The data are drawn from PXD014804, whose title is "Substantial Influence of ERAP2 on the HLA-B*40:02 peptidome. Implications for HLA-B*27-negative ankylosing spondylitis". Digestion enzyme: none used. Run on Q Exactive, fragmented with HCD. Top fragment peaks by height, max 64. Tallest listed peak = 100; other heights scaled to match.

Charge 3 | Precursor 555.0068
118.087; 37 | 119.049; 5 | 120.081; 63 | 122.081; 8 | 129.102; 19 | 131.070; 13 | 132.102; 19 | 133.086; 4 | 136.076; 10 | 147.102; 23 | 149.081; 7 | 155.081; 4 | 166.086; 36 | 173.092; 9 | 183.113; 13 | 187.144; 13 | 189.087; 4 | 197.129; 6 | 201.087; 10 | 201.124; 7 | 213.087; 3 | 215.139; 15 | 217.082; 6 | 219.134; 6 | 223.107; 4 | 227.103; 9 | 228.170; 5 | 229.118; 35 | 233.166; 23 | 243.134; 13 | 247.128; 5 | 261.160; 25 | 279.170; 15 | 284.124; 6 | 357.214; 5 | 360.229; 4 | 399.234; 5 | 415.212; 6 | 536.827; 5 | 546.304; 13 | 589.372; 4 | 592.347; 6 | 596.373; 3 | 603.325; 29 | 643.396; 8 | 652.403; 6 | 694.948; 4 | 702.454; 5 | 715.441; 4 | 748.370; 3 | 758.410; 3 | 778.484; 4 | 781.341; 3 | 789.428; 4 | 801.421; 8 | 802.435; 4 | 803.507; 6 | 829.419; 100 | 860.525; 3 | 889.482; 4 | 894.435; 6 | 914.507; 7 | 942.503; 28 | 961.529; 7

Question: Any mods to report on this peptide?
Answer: No modifications to list.

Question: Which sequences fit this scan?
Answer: IFVKTLTGKTITLEV
Estimated confidence: 99%

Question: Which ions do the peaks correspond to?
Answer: 118.087 y1; 120.081 imm(F); 229.118 y2-18; 233.166 a2; 247.128 y2; 261.160 b2; 360.229 b3; 536.827 b10-17^2; 589.372 b5; 643.396 b12-18^2; 652.403 b12^2; 702.454 b6; 803.507 b7; 860.525 b8

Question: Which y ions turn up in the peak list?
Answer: y1 and y2.

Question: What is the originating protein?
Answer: Ubiquitin-ribosomal protein eL40 fusion protein (UBA52, P62987), residues 3 to 17; number of other genes with the same peptide: 3.